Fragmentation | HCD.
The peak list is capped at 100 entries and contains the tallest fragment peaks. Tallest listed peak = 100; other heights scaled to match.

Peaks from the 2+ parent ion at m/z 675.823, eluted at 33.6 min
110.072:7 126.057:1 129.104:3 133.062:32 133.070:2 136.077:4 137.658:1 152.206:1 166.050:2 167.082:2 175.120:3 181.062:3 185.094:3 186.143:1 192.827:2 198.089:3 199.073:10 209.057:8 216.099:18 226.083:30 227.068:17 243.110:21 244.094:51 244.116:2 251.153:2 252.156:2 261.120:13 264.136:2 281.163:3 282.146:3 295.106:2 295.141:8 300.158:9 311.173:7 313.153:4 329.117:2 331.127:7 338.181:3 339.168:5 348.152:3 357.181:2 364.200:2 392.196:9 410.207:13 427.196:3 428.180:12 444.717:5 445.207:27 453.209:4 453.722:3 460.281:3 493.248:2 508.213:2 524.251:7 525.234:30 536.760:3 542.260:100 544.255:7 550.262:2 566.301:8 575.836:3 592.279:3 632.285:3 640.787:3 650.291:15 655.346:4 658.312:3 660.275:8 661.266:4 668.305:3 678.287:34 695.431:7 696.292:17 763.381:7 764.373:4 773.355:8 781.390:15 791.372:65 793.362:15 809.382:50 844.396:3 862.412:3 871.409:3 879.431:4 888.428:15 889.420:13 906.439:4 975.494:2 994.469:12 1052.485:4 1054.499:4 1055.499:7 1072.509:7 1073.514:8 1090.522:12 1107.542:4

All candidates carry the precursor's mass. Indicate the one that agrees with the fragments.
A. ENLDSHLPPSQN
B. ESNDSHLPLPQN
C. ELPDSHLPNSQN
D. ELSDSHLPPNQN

Best fit: A
Matches among the b and y ions: 16 for A, 4 for B, 5 for C and 7 for D.

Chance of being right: 0.99
Assigned peaks: 133.062 = y1 +N | 261.120 = y2 +Q | 348.152 = y3 +S | 445.207 = y4 +P | 542.260 = y5 +P | 655.346 = y6 +L | 879.431 = y8 +SH | 994.469 = y9 +D | 1107.542 = y10 +L | 244.094 = b2 +EN | 357.181 = b3 +L | 696.292 = b6 +DSH | 809.382 = b7 +L | 906.439 = b8 +P | 453.722 = b8^2 | 1090.522 = b10 +PS | 243.110 = y2-H2O | 331.127 = y3-NH3 | 427.196 = y4-H2O | 428.180 = y4-NH3 | 524.251 = y5-H2O | 525.234 = y5-NH3 | 862.412 = y8-NH3 | 226.083 = b2-H2O | 227.068 = b2-NH3 | 339.168 = b3-H2O | 678.287 = b6-H2O | 791.372 = b7-H2O | 888.428 = b8-H2O | 889.420 = b8-NH3 | 444.717 = b8-H2O^2 | 493.248 = b9-H2O^2 | 1072.509 = b10-H2O | 536.760 = b10-H2O^2 | 216.099 = a2 | 668.305 = a6 | 781.390 = a7 | 167.082 = internal-PS-H2O | 185.094 = internal-PS | 251.153 = internal-HL | 264.136 = internal-PPS-H2O | 282.146 = internal-PPS | 295.141 = internal-PSQ-H2O | 313.153 = internal-PSQ | 410.207 = internal-PPSQ | 453.209 = internal-LDSH | 110.072 = imm H | 1073.514 = b10-H2O iso1